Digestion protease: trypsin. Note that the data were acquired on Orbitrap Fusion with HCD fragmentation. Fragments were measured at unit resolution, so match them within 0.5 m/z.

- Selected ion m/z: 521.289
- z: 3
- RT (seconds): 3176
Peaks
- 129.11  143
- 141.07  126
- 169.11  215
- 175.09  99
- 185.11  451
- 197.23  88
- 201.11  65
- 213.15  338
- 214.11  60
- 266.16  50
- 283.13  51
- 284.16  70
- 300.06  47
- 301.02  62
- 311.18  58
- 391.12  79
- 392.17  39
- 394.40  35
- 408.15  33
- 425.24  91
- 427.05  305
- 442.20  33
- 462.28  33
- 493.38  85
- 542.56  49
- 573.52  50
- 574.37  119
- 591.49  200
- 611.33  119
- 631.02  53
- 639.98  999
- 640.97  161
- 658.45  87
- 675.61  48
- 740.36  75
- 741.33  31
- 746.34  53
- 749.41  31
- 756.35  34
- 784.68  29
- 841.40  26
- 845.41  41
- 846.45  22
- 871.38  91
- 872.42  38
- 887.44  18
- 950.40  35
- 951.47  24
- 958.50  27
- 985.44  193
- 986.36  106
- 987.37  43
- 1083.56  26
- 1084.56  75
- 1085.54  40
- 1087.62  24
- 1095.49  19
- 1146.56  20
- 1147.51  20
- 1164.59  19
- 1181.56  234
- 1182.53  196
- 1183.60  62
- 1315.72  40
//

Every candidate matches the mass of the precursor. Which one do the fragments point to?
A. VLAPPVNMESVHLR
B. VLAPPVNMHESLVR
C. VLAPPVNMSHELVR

Answer: A (VLAPPVNMESVHLR). The b and y ion matches total 16 for A, 13 for B and 13 for C.

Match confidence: 0.99
Ions assigned: 175.09: y1 | 185.11: a2 | 213.15: b2 | 266.16: b3-H2O | 284.16: b3 | 425.24: y3 | 427.05: y11+++ | 493.38: y8++ | 591.49: y10++ | 611.33: y5 | 639.98: y11++ | 675.61: y12++ | 740.36: y6 | 741.33: y6 iso1 | 871.38: y7 | 872.42: y7 iso1 | 951.47: b9 | 985.44: y8 | 986.36: y8 iso1 | 1084.56: y9 | 1085.54: y9 iso1 | 1181.56: y10 | 1182.53: y10 iso1